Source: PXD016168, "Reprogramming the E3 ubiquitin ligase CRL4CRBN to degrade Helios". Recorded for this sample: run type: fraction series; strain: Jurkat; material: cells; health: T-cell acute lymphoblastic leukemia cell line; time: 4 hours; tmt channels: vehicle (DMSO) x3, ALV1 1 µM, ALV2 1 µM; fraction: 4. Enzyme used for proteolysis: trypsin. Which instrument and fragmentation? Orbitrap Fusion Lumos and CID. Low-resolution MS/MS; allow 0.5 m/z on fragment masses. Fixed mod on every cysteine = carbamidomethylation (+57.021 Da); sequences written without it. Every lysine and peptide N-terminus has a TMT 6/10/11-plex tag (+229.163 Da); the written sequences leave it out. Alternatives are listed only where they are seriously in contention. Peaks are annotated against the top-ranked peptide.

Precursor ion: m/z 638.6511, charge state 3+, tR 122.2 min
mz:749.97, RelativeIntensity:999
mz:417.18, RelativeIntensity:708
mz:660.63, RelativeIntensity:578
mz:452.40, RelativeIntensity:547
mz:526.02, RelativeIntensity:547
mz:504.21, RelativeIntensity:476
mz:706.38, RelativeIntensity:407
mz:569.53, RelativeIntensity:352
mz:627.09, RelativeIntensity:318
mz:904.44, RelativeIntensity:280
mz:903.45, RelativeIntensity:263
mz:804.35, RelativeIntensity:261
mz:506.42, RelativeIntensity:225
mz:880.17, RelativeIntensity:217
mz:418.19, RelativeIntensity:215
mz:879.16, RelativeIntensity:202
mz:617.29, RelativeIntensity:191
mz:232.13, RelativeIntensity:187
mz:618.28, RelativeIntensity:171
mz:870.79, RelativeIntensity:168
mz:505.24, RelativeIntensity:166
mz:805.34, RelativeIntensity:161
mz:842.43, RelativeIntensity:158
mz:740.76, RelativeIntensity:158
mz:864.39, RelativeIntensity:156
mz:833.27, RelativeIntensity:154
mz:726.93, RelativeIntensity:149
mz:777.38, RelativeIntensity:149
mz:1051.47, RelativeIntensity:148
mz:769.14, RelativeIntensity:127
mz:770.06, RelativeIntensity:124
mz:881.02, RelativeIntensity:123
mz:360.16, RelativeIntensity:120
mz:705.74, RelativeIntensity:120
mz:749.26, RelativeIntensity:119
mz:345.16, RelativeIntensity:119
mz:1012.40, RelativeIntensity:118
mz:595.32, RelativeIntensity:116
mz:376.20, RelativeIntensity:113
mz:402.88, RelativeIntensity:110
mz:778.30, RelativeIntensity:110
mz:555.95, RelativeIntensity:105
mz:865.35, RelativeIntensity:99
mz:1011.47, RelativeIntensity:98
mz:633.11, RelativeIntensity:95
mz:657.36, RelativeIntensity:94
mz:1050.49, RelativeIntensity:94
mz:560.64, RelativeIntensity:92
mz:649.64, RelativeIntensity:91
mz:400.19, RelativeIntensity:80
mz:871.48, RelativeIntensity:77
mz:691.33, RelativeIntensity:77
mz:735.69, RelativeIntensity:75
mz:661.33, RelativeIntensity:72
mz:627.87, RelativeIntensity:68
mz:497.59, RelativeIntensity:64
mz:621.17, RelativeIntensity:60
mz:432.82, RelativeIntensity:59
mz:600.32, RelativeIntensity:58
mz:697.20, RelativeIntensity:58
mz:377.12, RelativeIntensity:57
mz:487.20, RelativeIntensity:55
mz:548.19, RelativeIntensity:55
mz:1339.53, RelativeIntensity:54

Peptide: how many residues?
The peptide is 16 residues long.

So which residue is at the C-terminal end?
Arginine, R.

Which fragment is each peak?
232.13 is y2 | 345.16 is b1 | 360.16 is y3 | 400.19 is y4-NH3 | 417.18 is y4 | 418.19 is y4 iso1 | 432.82 is y8(2+) | 452.40 is b7(2+) | 487.20 is y5-NH3 | 504.21 is y5 | 505.24 is y5 iso1 | 506.42 is y9(2+) | 526.02 is b8(2+) | 555.95 is y10(2+) | 569.53 is b9(2+) | 617.29 is y6 | 657.36 is b5 | 705.74 is b11(2+) | 749.26 is b12(2+) | 777.38 is y7 | 804.35 is b6 | 805.34 is b6 iso1 | 864.39 is y8 | 865.35 is y8 iso1 | 870.79 is b15(2+) | 903.45 is b7 | 1011.47 is y9 | 1050.49 is b8

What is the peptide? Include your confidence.
DPGTGFVFSCLSGQGR
Probability correct: 0.99
Runners-up: n/a

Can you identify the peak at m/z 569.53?
The identity of the m/z 569.53 peak is b9(2+): the first 9 residues (DPGTGFVFS), charge 2+.